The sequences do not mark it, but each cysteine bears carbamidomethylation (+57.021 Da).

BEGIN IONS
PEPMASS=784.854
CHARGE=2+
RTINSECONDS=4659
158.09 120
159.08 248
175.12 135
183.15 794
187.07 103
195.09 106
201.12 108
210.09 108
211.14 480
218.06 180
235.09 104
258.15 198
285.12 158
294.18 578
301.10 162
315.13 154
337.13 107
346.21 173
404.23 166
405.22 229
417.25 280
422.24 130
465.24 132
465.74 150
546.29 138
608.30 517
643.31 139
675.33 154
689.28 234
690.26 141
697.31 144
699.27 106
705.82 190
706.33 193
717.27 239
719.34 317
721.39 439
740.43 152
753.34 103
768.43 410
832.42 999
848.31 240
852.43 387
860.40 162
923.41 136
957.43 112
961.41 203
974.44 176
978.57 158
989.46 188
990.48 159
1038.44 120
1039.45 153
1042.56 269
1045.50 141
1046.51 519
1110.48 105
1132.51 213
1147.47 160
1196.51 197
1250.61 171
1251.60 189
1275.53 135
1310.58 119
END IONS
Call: GTCGFGHMLGEQFK 99%
Modified residues: only the fixed ones | Calculated monoisotopic mass: 1567.6912 Da | Matched intensity: 41% | Cleavages seen: 8 of 13 | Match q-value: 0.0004 | Neutral mass: 1567.693 Da | Order not shown by the fragments: G1-T2, G4-F5, G6-H7, G10-E11, F13-K14
Ion assignments: 159.08 b(2), 294.18 y(2), 301.10 b(3)-H2O, 315.13 int. GEQ, 404.23 y(3)-H2O, 405.22 y(3)-NH3, 422.24 y(3), 608.30 y(5), 689.28 a(7), 697.31 y(12)-NH3++, 699.27 b(7)-H2O, 705.82 y(12)++, 706.33 y(12)++ isotope, 717.27 b(7), 721.39 y(6), 848.31 b(8), 852.43 y(7), 961.41 b(9), 1046.51 y(9), 1147.47 b(11), 1250.61 y(11), 1251.60 y(11) isotope, 1275.53 b(12)

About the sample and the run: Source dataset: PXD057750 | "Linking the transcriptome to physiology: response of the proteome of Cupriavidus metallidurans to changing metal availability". Sample species: Cupriavidus metallidurans CH34. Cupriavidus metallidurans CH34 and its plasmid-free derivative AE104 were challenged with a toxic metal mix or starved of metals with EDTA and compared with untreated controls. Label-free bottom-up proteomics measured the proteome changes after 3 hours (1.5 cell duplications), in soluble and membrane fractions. Conditions of this sample: medium: Tris-buffered mineral salt medium with sodium gluconate. Proteins were subjected to digestion with trypsin. Instrument and fragmentation method: Orbitrap Exploris 480, HCD.